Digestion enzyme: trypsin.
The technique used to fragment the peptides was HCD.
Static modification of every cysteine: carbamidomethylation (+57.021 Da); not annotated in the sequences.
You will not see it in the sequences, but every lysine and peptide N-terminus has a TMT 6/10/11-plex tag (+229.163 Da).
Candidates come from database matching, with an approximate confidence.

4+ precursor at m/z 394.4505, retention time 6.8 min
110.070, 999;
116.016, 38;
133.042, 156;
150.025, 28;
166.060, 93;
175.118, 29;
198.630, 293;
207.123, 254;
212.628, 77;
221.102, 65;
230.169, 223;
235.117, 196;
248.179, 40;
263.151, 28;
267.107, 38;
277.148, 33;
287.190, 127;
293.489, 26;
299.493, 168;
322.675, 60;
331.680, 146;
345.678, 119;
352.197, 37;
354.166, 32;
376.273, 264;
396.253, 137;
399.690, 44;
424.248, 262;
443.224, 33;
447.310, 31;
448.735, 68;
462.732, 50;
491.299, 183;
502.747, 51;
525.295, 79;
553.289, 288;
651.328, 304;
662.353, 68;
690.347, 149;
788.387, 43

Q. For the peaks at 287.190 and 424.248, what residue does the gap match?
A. The step is 137.058; histidine (H) has residue mass 137.059 and matches it.

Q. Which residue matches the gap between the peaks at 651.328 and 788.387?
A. The distance between the peaks is 137.059, which fits the residue mass of histidine (H), 137.059.

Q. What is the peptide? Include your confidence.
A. GHEHPHCDK
Confidence: secure, 99%
Other possibilities: none

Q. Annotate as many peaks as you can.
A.
- 376.27: y(1)
- 491.30: y(2)
- 651.33: y(3)
- 788.39: y(4)
- 443.22: y(5)²⁺
- 287.19: b(1)
- 424.25: b(2)
- 212.63: b(2)²⁺
- 553.29: b(3)
- 277.15: b(3)²⁺
- 690.35: b(4)
- 345.68: b(4)²⁺
- 462.73: b(6)²⁺
- 502.75: y(6)-H2O²⁺
- 396.25: a(2)
- 525.30: a(3)
- 662.35: a(4)
- 207.12: internal HP-CO
- 235.12: internal HP
- 267.11: internal HE
- 110.07: Imm-H
- 133.04: Imm-C(cam)
- 230.17: cleaved tag